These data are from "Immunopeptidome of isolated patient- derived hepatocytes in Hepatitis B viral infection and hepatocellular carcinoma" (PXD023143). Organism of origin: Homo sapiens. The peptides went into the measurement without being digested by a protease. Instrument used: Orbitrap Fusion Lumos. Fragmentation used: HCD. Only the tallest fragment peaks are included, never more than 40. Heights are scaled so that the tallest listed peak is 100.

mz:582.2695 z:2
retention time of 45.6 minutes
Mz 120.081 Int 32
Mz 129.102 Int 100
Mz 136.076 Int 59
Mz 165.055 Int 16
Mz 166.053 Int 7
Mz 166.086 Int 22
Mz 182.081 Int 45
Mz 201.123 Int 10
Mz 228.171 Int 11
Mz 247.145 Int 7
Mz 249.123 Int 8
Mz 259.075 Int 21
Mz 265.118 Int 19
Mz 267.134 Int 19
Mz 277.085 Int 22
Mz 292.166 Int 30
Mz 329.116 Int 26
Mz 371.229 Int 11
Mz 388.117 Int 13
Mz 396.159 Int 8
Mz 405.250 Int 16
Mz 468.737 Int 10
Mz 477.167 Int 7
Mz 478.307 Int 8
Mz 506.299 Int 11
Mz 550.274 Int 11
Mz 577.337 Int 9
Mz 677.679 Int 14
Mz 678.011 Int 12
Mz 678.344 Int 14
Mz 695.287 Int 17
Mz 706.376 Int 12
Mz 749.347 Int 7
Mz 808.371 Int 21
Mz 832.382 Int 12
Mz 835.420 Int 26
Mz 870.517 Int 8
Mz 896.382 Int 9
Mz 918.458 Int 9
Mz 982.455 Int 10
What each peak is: Y immonium 136.08, y1 182.08, b2 292.17, b7 835.42, y2 329.12, y7-CH4SO 808.37, y2-CH4SO 265.12, y6-CH4SO 695.29, b3 405.25, b6 706.38, b4 506.30, b8 982.46, b8-CH4SO 918.46, b5 577.34, int. AEEM[Oxidation] 477.17
Assignment: YKITAEEM[Oxidation]Y, probability 99%
Molecular formula: C52H78N10O18S
Calculated monoisotopic mass: 1162.5216 Da
Precursor mass error: +2.4 ppm
Backbone bonds with an ion: 7 of 8
Protein: Splicing factor 3B subunit 6 (SF3B6, Q9Y3B4)
Position in protein: 28-36